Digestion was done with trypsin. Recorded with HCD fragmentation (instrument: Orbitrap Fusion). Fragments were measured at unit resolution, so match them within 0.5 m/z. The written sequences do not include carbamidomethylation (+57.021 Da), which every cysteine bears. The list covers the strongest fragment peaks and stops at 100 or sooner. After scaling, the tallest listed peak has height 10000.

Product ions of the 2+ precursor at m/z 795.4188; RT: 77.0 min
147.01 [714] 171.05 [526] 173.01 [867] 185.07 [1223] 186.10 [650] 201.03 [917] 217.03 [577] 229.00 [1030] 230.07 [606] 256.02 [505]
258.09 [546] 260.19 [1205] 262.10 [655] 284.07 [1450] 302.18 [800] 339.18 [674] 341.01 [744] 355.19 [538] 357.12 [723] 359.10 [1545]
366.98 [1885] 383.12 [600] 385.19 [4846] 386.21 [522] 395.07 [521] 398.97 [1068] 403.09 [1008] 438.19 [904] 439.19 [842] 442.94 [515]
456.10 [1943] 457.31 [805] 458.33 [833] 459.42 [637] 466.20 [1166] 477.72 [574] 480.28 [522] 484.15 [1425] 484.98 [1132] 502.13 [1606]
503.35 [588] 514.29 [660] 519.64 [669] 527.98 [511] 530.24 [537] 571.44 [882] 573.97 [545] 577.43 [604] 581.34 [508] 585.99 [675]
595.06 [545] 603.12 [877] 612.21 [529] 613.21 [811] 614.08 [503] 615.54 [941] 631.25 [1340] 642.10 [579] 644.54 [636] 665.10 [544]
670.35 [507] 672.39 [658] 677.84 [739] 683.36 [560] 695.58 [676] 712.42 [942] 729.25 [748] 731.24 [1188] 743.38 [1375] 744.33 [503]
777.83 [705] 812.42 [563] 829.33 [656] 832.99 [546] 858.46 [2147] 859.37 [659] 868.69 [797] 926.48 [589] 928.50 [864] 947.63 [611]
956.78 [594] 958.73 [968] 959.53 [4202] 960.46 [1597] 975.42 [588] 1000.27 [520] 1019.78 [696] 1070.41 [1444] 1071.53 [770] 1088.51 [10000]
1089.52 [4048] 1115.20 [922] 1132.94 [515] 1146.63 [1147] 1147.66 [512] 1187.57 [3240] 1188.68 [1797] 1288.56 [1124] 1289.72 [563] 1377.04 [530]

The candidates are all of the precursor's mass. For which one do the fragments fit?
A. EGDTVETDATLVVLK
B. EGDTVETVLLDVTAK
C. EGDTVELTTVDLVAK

Option A.

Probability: 99%
Peak annotations: y1 = 147.01, y2 = 260.19, y3 = 359.10, y4 = 458.33, y5 = 571.44, y6 = 672.39, y7 = 743.38, y8 = 858.46, y9 = 959.53, y9^2 = 480.28, y10 = 1088.51, y11 = 1187.57, y12 = 1288.56, b3 = 302.18, b4 = 403.09, b5 = 502.13, b6 = 631.25, b3-H2O = 284.07, b4-H2O = 385.19, b5-H2O = 484.15, b6-H2O = 613.21, b8-H2O = 829.33, a6 = 603.12, b4-H2O M+1 = 386.21, y7 M+1 = 744.33, y8 M+1 = 859.37, y9 M+1 = 960.46, y10 M+1 = 1089.52, y11 M+1 = 1188.68, y12 M+1 = 1289.72